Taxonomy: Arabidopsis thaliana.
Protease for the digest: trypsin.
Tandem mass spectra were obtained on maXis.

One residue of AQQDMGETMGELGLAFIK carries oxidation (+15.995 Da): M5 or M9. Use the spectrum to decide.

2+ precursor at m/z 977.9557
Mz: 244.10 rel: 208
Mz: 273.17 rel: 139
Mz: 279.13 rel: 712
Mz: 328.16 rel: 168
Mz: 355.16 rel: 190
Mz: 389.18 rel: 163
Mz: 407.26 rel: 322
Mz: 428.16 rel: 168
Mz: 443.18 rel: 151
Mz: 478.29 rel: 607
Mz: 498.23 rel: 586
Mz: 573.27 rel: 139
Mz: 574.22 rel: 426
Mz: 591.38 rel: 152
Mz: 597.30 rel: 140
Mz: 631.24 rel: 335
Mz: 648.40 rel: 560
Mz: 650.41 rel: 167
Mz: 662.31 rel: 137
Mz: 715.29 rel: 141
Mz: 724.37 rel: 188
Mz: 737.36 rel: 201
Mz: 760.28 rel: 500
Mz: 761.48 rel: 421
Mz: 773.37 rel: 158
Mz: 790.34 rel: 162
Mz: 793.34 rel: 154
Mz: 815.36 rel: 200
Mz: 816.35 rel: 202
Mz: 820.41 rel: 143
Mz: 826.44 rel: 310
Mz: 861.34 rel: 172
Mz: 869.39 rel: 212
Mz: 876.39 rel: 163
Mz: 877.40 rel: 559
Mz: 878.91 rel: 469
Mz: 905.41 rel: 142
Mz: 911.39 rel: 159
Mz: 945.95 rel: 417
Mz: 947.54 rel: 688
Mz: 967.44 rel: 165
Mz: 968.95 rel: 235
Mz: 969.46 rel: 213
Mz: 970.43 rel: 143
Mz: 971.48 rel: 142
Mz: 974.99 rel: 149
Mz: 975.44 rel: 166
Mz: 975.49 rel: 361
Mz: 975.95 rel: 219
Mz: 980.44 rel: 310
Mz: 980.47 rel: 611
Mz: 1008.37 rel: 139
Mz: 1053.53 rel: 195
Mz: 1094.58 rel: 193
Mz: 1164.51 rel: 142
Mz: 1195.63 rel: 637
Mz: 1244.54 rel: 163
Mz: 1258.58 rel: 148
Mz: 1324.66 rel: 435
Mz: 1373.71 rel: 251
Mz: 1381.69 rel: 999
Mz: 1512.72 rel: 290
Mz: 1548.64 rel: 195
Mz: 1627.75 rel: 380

The peptide is AQQDMGETM(+15.99)GELGLAFIK, with the modification on M9. The signal assigned to b7 at 760.28, y11 at 1195.63 and y13 at 1381.69 is compatible with M9 and not with M5.

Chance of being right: 90%
Assigned peaks: [(328.16, "b3"), (407.26, "y3"), (443.18, "b4"), (478.29, "y4"), (574.22, "b5"), (591.38, "y5"), (631.24, "b6"), (648.40, "y6"), (760.28, "b7"), (761.48, "y7"), (861.34, "b8"), (869.39, "y16-H2O^2"), (945.95, "precursor-CH4SO^2"), (947.54, "y9"), (968.95, "precursor-H2O^2"), (1008.37, "b9"), (1094.58, "y10"), (1195.63, "y11"), (1324.66, "y12"), (1381.69, "y13"), (1512.72, "y14"), (1548.64, "b15"), (1627.75, "y15")]